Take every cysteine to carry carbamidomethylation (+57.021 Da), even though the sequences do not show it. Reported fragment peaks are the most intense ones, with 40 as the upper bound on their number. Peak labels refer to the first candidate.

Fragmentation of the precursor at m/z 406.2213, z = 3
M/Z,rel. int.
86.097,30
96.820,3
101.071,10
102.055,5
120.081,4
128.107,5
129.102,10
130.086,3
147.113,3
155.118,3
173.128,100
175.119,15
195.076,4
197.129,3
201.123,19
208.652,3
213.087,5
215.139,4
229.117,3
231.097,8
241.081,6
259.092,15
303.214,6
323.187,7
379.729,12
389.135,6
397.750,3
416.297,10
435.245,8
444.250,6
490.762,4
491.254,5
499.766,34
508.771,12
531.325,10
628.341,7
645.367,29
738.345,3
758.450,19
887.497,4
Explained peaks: a2 (173.128); y8-H2O²⁺ (499.766); L/I immonium (86.097); y5 (645.367); b2 (201.123); y6 (758.450); int EE (259.092); y1 (175.119); y8²⁺ (508.771); y6²⁺ (379.729); y3 (416.297); y4 (531.325); int EE-CO (231.097); y7-H2O²⁺ (435.245); y5²⁺ (323.187); y5-NH3 (628.341); int EE-H2O (241.081); y2 (303.214); y7²⁺ (444.250); E immonium (102.055); y7 (887.497); int VE (229.117); y3²⁺ (208.652)
Rank 1: TVEEINDLKR
ID confidence: secure, 99%
Alternative assignments: n/a
Mods: none
Molecular formula: C51H89N15O19
Theoretical neutral mass: 1215.6459 Da
Intensity explained: 82%
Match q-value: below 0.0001
Residues whose order the peaks leave open: T1-V2

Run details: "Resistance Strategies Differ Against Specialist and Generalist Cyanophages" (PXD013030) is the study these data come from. Enzymatic digestion was performed using trypsin. The peptide ions were fragmented by HCD; the mass spectrometer was Q Exactive.